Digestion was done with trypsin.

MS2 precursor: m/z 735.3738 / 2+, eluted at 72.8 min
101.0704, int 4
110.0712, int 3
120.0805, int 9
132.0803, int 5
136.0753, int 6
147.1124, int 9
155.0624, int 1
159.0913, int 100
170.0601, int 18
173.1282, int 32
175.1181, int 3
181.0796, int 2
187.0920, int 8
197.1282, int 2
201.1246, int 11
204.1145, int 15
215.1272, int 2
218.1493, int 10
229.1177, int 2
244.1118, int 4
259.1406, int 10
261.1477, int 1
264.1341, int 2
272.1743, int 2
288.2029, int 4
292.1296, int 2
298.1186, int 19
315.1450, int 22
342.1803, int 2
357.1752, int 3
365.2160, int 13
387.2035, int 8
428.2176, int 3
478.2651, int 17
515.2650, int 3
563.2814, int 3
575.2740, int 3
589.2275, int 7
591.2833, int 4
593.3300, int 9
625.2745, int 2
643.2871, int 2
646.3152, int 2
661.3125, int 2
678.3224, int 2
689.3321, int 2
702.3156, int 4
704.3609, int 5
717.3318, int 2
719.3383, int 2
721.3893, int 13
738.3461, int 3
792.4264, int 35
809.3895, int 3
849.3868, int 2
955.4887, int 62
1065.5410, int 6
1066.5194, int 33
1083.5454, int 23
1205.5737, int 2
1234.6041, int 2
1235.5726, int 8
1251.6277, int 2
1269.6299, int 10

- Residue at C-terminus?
  Lysine, i.e. K.

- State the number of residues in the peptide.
  Peptide length = 12 residues.

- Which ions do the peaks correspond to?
  147.1124: y1, 218.1493: y2, 365.2160: y3, 593.3300: y5, 721.3893: y6, 792.4264: y7, 955.4887: y8, 1083.5454: y9, 1269.6299: y10, 201.1246: b2, 387.2035: b3, 515.2650: b4, 678.3224: b5, 704.3609: y6-NH3, 1065.5410: y9-H2O, 1066.5194: y9-NH3, 1251.6277: y10-H2O, 1234.6041: b10-H2O, 1235.5726: b10-NH3, 173.1282: a2, 229.1177: DL internal, 264.1341: QY-CO internal, 292.1296: QY internal, 315.1450: WQ internal, 357.1752: QDL internal, 428.2176: AQDL internal, 101.0704: immonium Q, 120.0805: immonium F, 136.0753: immonium Y, 159.0913: immonium W

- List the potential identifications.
  SLWQYAQDLFAK - confident

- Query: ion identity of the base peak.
  m/z 159.0913 is assigned as immonium W, that is, the immonium ion of tryptophan.

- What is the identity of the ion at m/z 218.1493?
  The peak at m/z 218.1493 is y2: the last 2 residues (AK), charge 1+.

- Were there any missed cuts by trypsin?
  None present.